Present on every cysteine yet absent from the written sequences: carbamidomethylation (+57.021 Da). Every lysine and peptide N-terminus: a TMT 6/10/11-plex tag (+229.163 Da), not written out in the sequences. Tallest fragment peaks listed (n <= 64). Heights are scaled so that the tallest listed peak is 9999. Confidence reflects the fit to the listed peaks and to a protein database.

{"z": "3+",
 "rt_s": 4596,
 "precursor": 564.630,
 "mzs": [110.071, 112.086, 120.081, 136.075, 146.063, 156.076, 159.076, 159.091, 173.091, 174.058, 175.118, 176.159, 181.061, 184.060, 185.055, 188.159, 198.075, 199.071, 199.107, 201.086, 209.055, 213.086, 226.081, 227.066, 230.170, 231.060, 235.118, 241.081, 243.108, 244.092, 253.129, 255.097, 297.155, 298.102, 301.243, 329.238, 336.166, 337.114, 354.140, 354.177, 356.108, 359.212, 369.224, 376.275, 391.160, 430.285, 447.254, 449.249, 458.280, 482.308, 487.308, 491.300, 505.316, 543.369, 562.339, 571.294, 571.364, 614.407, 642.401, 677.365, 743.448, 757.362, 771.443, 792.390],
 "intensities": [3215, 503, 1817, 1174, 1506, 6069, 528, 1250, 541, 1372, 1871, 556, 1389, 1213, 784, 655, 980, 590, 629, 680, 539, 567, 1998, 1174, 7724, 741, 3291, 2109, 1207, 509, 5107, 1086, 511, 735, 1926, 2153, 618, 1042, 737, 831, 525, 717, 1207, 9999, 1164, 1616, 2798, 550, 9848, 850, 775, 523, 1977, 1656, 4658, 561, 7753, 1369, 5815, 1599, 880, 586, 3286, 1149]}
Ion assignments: y1+ +K 376.275, y2+ +E 505.316, y3+ +G 562.339, y4+ +D 677.365, y5+ +D 792.390, b1+ +V 329.238, b2+ +E 458.280, b3+ +L 571.364, b4+ +A 642.401, b5+ +E 771.443, y2-H2O+ 487.308, a1+ 301.243, a2+ 430.285, a3+ 543.369, a4+ 614.407, a5+ 743.448, internal AE-CO 173.091, internal AE 201.086, internal DD 231.060, whole tag 230.170
Ranking: {"VELAEEDDGEK": "confident"}
Modified residues: only the fixed ones
Calculated monoisotopic mass: 1690.8667 Da
Matched intensity: 53%
Bond coverage: 10 of 10
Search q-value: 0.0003
Order taken from the database: none

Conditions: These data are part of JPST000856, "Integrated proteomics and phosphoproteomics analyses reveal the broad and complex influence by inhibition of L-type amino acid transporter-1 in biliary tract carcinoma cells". organism=Homo sapiens. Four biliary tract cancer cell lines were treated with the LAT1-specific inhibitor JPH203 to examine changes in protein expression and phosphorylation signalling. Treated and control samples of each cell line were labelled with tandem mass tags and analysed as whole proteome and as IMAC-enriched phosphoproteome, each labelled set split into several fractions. Experimental condition: strain: KKU-100; material: biliary tract cancer cells; extract: whole proteome. Digestion of the proteins employed trypsin. Run on Q Exactive.